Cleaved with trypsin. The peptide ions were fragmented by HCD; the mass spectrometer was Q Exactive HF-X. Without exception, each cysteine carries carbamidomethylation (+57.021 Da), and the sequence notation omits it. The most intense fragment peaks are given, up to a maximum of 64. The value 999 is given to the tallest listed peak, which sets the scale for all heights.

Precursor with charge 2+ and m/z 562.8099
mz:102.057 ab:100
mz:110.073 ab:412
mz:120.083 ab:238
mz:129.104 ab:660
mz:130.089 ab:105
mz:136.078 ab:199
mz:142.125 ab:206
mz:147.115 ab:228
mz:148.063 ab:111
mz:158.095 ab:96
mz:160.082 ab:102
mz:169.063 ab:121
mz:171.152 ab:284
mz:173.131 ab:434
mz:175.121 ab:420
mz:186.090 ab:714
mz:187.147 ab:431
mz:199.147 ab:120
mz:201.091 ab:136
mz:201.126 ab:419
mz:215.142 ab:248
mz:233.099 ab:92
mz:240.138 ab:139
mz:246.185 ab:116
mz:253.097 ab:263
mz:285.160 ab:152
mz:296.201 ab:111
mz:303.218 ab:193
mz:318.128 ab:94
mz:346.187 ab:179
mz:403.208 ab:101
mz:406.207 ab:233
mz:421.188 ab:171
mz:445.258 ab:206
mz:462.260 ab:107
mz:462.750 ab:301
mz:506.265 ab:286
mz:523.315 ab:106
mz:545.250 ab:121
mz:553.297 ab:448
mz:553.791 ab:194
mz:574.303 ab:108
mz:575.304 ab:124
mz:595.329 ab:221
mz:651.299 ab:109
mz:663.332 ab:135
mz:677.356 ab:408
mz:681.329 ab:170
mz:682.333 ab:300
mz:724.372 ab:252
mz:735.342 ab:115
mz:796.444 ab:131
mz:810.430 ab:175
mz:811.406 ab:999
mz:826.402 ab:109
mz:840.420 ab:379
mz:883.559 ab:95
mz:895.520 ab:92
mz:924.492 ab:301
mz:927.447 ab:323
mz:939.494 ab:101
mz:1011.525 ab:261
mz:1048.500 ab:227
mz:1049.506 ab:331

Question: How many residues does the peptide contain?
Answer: It contains 9 residues.

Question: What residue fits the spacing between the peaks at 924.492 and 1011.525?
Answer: The gap comes to 87.033. The residue that fits is serine (S), residue mass 87.032.

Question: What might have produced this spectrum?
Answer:
1) LSISEYEKR (prob. 99%)

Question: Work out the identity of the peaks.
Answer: y_1 = 175.12, y_2 = 303.22, y_4 = 595.33, y_5 = 724.37, y_6 = 811.41, y_6²⁺ = 406.21, y_7 = 924.49, y_7²⁺ = 462.75, y_8 = 1011.53, y_8²⁺ = 506.27, b_2 = 201.13, y_1-NH3 = 158.10, b_3-H2O = 296.20, a_2 = 173.13, imm(E) = 102.06, imm(Y) = 136.08

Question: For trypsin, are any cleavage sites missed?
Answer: After K8; 1 in total.

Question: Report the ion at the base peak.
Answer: You are looking at y_6 at m/z 811.406, which corresponds to the last 6 residues (SEYEKR), charge 1+.

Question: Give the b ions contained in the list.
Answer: b2.

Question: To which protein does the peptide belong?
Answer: Hydroxymethylglutaryl-CoA synthase (CKN69_05820, A0A2R8A2H4, Carnobacterium divergens), residues 342 to 350.